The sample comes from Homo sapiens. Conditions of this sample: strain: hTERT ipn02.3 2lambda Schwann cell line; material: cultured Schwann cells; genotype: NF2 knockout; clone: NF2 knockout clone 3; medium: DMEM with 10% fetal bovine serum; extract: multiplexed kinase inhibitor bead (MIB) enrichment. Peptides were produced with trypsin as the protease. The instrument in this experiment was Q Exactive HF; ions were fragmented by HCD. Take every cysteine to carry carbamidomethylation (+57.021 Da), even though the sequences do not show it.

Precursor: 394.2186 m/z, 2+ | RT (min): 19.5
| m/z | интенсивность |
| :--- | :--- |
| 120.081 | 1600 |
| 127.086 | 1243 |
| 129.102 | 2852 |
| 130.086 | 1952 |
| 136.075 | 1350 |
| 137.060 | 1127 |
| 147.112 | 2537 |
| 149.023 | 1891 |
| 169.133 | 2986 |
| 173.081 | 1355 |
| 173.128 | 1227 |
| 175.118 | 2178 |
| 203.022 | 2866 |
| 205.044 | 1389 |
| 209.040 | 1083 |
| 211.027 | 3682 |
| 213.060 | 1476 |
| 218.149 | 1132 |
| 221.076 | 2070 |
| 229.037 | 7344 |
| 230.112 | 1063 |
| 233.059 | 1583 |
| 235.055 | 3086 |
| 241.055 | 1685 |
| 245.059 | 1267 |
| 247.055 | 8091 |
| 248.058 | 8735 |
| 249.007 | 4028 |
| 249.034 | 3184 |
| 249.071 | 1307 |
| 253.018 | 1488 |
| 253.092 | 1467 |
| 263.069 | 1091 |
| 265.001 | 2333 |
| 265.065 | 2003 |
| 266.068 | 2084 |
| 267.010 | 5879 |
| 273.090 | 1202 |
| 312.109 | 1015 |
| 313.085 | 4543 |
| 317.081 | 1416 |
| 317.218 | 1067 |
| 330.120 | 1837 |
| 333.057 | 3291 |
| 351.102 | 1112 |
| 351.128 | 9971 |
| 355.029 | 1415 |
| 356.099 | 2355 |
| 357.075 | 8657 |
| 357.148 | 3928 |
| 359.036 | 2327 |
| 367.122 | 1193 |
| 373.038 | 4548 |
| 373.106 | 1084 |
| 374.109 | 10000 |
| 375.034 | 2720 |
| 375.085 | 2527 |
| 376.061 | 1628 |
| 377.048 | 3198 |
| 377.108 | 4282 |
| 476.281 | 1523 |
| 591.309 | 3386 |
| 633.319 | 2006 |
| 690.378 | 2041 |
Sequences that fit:
- PVDLSTR	toss-up, 45%
- PVDSTLR	long shot, 30%
- another sequence or form	long shot, 25%
Different peptides fit this precursor.
Labelled peaks, taking the likeliest candidate: 169.133 [a2]; 175.118 [y1]; 476.281 [y4]; 591.309 [y5]; 690.378 [y6]